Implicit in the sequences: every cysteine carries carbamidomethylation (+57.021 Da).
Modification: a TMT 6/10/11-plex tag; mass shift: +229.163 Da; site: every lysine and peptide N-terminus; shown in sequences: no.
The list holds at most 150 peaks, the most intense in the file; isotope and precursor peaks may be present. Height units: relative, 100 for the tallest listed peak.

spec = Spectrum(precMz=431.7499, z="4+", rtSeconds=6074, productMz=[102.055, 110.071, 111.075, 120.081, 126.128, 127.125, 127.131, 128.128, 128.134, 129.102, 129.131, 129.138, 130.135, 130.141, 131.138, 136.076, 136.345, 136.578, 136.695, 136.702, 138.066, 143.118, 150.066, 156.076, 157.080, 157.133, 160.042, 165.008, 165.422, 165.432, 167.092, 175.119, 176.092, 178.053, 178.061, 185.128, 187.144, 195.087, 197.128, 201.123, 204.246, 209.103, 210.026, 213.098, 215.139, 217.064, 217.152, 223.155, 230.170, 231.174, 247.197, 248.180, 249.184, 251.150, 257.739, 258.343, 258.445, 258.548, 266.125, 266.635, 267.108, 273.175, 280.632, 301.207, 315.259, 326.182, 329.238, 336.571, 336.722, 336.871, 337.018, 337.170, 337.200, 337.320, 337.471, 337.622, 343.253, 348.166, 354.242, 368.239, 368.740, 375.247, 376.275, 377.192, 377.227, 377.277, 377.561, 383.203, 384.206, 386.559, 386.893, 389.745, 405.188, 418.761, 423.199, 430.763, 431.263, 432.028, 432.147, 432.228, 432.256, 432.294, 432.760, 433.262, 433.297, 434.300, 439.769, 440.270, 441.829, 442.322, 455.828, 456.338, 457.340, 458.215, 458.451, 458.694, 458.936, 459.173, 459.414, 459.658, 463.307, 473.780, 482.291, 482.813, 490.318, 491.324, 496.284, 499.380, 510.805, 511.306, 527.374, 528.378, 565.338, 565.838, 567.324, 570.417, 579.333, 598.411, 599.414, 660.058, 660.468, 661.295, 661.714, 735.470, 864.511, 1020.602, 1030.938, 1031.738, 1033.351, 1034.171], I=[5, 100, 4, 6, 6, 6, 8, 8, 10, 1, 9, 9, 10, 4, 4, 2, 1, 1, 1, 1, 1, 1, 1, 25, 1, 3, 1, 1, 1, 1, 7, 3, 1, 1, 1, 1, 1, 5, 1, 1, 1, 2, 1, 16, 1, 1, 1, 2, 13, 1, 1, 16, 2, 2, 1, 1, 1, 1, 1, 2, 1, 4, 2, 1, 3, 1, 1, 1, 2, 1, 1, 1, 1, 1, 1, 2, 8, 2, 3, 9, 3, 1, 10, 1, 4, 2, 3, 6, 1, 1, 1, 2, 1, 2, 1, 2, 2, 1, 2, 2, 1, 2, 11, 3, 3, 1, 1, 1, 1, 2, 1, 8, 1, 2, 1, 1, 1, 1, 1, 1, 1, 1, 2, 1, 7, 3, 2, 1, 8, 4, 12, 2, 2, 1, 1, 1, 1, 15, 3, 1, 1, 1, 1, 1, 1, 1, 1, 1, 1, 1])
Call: IIAAHEVGHALGLGH [0.99]
Modified residues: only the fixed ones
Cleavages seen: 14 of 14
Source protein: Matrix metalloproteinase-19 (Mmp19, Q9JHI0)
Taxon: Mus musculus
Observed mass: 1722.970 Da
Cleavage: one end was not made by the enzyme
Order not shown by the fragments: none
Peak identities:
* 102.055 = E immonium
* 110.071 = H immonium
* 111.075 = H immonium M+1
* 126.128 = reporter ion
* 127.125 = reporter ion
* 127.131 = reporter ion
* 128.128 = reporter ion
* 128.134 = reporter ion
* 129.131 = reporter ion
* 129.138 = reporter ion
* 130.135 = reporter ion
* 130.141 = reporter ion
* 131.138 = reporter ion
* 138.066 = y1-H2O
* 156.076 = y1
* 157.080 = y1 M+1
* 157.133 = internal IA-CO
* 185.128 = internal IA
* 195.087 = y2-H2O
* 209.103 = internal AH
* 213.098 = y2
* 230.170 = tag ion
* 231.174 = tag ion M+1
* 266.125 = internal GHA
* 267.108 = internal HE
* 315.259 = a1
* 326.182 = y3
* 343.253 = b1
* 368.239 = b5 2+
* 368.740 = b5 2+ M+1
* 383.203 = y4
* 384.206 = y4 M+1
* 386.559 = b9 3+
* 386.893 = b9 3+ M+1
* 423.199 = internal HEVG
* 456.338 = b2
* 457.340 = b2 M+1
* 482.291 = b7 2+
* 496.284 = y5
* 499.380 = a3
* 510.805 = b8 2+
* 511.306 = b8 2+ M+1
* 527.374 = b3
* 528.378 = b3 M+1
* 567.324 = y6
* 570.417 = a4
* 579.333 = b9 2+
* 598.411 = b4
* 599.414 = b4 M+1
* 735.470 = b5
* 864.511 = b6
* 1020.602 = b8

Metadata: Species sampled: Mus musculus. Experimental condition: material: primary lung fibroblasts; tmt channels: control, hypoosmotic, hyperosmotic, low temperature, high temperature (duplicates) mixed in one run. Digestion: trypsin. Acquired on Q Exactive with HCD.